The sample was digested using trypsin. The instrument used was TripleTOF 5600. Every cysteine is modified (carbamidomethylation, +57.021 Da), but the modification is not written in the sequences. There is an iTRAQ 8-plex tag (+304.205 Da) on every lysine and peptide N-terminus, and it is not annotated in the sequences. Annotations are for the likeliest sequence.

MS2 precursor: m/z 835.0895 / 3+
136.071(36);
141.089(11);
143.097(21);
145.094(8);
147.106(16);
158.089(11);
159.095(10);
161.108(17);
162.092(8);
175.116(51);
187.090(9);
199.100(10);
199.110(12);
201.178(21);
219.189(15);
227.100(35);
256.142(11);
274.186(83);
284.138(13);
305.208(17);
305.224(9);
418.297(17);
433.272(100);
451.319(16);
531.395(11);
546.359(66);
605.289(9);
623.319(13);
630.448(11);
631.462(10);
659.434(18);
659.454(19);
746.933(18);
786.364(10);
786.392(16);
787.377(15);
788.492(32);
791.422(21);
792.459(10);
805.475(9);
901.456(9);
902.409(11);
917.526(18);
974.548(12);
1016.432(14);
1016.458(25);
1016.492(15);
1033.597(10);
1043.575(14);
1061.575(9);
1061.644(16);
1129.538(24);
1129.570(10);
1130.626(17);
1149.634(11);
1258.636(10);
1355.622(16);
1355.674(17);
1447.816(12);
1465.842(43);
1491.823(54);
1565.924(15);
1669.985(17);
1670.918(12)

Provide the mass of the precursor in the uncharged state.
2502.247 Da, the result of (m/z minus 1.00728) times 3.

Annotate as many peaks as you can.
y1 +R (175.12); y2 +V (274.19); y5 +YAD (623.32); y6 +Y (786.39); y8 +DD (1016.43); y9 +I (1129.54); y11 +PE (1355.62); b1 +Q (433.27); b2 +I (546.36); b3 +L (659.43); b4 +E (788.49); b5 +E (917.53); b6 +G (974.55); b7 +S (1061.58); b7-H2O (1043.58)

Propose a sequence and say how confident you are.
1. QILEEGSSPEIDDYYADVR (confidence 99%)

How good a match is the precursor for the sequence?
m/z (calc) = 835.0762; error = +15.9 ppm.

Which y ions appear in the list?
y1, y2, y5, y6, y8, y9 and y11.

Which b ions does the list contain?
b1, b2, b3, b4, b5, b6 and b7.